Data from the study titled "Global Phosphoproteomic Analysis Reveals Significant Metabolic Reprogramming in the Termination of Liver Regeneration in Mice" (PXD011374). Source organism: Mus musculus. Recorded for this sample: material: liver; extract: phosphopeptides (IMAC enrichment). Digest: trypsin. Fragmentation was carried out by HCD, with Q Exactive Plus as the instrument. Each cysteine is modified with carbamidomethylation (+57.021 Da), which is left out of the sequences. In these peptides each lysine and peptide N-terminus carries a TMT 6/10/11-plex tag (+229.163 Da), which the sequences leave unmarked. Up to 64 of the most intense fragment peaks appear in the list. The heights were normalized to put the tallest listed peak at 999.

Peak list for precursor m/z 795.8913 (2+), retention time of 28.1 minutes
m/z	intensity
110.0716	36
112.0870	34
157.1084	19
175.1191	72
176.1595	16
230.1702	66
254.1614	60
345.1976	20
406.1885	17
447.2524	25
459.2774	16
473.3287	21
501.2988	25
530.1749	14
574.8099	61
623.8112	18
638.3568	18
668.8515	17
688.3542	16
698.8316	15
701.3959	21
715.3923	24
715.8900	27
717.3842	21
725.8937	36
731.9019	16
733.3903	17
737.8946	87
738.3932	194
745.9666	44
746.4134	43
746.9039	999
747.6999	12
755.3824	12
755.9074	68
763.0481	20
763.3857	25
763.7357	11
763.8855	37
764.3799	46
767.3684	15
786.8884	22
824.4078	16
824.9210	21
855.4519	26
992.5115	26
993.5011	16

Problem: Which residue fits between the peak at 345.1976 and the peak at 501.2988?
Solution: The observed gap, 156.1012, agrees with the residue mass of arginine (R), 156.1011.

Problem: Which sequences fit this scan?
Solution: DRHPLLGS(ph)ACR (98%)

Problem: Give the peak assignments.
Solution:
- 175.1191: y1+
- 406.1885: y3+
- 345.1976: b1+
- 501.2988: b2+
- 638.3568: b3+
- 157.1084: y1-H2O+
- 855.4519: y8-H3PO4+
- 992.5115: y9-H3PO4+
- 574.8099: y10-H3PO4++
- 746.9039: parent-H3PO4++
- 786.8884: parent-H2O++
- 110.0716: imm. H
- 112.0870: imm. R-NH3
- 230.1702: cleaved tag

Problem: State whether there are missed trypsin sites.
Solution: 1 missed: after R2.